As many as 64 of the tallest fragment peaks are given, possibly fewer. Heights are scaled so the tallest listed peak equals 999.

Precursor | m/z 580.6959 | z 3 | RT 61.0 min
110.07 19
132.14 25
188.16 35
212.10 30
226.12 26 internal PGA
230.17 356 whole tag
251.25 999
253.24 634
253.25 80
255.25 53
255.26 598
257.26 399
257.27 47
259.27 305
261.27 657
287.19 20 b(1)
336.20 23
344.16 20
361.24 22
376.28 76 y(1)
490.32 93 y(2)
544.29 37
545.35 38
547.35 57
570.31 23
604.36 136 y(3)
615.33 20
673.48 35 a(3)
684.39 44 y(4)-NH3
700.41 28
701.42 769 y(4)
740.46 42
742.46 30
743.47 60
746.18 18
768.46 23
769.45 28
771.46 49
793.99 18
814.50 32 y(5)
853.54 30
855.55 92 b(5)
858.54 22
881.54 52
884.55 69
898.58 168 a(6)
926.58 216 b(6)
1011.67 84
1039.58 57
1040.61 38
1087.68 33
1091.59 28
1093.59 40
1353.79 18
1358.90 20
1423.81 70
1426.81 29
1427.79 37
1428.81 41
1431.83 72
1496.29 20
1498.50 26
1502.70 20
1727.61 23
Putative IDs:
* [TMT6plex]-GGK[TMT6plex]PGAIPNNK[TMT6plex]: near certain, 99%
Molecular formula: C69[13C]12H137N18[15N]3O20; Calculated monoisotopic mass: 1739.0662 Da; Mass error: -0.2 ppm; Protein match: Sperm-associated antigen 17 (MGAL_10B059837, A0A8B6EU46); Taxon: Mytilus galloprovincialis; Observed mass: 1739.066 Da; Residues whose order the peaks leave open: G2-G5

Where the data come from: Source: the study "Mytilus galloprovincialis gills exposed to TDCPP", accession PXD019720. The biological material was derived from Mytilus galloprovincialis. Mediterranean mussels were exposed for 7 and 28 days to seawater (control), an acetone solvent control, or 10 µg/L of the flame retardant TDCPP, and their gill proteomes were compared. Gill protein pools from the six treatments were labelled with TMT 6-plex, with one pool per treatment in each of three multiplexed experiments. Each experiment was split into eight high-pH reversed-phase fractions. Experimental condition: run type: fraction series; material: gills; mixed conditions: control, solvent control (acetone) and TDCPP 10 µg/L at 7 and 28 days; extract: high pH reversed-phase peptide fraction; fraction: fraction 7. Protein cleavage by trypsin. Instrument: LTQ Orbitrap Elite.